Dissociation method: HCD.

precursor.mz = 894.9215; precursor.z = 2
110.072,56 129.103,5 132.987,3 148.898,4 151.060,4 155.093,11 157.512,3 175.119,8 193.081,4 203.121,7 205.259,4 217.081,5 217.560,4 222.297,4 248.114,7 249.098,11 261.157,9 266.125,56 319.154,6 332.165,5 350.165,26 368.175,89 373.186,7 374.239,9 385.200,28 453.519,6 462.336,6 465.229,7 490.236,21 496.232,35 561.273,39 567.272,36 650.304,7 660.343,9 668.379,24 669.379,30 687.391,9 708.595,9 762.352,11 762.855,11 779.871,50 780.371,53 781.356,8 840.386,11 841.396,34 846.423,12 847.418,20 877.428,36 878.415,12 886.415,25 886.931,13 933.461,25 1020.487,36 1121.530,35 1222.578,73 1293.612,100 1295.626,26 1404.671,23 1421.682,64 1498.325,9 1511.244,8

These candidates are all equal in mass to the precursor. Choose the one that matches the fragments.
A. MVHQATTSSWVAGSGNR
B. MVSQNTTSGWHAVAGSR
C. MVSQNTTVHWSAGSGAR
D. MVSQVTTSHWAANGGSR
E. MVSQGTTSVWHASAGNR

A, that is, MVHQATTSSWVAGSGNR. For the b and y ions, the match counts are 16 for A, 3 for B, 3 for C, 5 for D and 2 for E.

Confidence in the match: 90%
Fragment matches: y1 (175.119) | y5 (490.236) | y6 (561.273) | y7 (660.343) | y8 (846.423) | y9 (933.461) | y10 (1020.487) | y11 (1121.530) | y12 (1222.578) | y13 (1293.612) | y14 (1421.682) | y15++ (779.871) | b3 (368.175) | b4 (496.232) | b5 (567.272) | b12++ (650.304) | y14-NH3 (1404.671) | b3-H2O (350.165) | a2 (203.121) | precursor-NH3++ (886.415) | internal-HQ (266.125) | internal-SWV (373.186) | immonium H (110.072) | y15++ 13C (780.371)